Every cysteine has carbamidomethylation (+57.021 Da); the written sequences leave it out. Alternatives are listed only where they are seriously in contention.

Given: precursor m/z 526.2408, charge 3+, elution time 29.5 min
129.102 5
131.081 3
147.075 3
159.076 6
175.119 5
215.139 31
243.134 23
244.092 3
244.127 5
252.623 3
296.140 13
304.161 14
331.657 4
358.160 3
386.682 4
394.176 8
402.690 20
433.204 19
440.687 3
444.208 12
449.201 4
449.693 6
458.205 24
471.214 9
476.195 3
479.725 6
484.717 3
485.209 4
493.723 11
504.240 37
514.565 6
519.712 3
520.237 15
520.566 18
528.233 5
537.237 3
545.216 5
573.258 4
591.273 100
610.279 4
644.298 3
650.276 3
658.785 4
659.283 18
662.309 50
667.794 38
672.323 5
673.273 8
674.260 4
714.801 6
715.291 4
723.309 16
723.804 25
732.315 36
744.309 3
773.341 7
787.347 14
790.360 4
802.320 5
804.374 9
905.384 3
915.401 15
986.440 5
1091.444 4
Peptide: LEDKGEDQASAEER - 0.99
Mods: none
Elemental formula: C62H101N19O29
Precursor error: -0.4 ppm
Share of listed intensity explained: 84%
Backbone bonds with an ion: 12 of 13
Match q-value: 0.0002
Protein match: Uncharacterized J domain-containing protein C4H3.01 (SPAC4H3.01, Q10209)
Position in protein: 284-297
Precursor neutral mass: 1575.701 Da
Order taken from the database: G5-E6
Annotation: 131.081 int AS-CO | 159.076 int AS | 175.119 y1 | 215.139 a2 | 243.134 b2 | 244.092 int DQ | 244.127 int DK | 252.623 y4²⁺ | 296.140 y5²⁺ | 304.161 y2 | 331.657 y6²⁺ | 358.160 b3 | 386.682 y7-H2O²⁺ | 394.176 b7²⁺ | 433.204 y3 | 449.201 b8-H2O²⁺ | 449.693 b8-NH3²⁺ | 458.205 b8²⁺ | 484.717 b9-H2O²⁺ | 485.209 b9-NH3²⁺ | 493.723 b9²⁺ | 504.240 y4 | 520.237 parent-H2O³⁺ | 520.566 parent-NH3³⁺ | 528.233 b10-H2O²⁺ | 537.237 b10²⁺ | 573.258 y5-H2O | 591.273 y5 | 610.279 y11²⁺ | 644.298 y6-H2O | 658.785 y12-H2O²⁺ | 659.283 y12-NH3²⁺ | 662.309 y6 | 667.794 y12²⁺ | 672.323 b6 | 723.309 y13-H2O²⁺ | 723.804 y13-NH3²⁺ | 732.315 y13²⁺ | 773.341 y7-NH3 | 787.347 b7 | 790.360 y7 | 905.384 y8 | 915.401 b8 | 986.440 b9 | 1091.444 y10

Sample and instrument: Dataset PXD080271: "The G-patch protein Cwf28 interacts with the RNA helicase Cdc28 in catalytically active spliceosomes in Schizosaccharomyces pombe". Taxon: Schizosaccharomyces pombe. Recorded for this sample: strain: h- cwf28-TAP::KanMX4; genotype: Cwf28 C-terminally TAP-tagged; material: tandem affinity purification eluate from cells; treatment: bait: Cwf28-TAP; medium: YE + 5S, 32 °C; extract: tandem affinity purification, tryptic digest. Proteins were proteolysed with trypsin. Spectra were recorded on LTQ Orbitrap Elite using HCD fragmentation.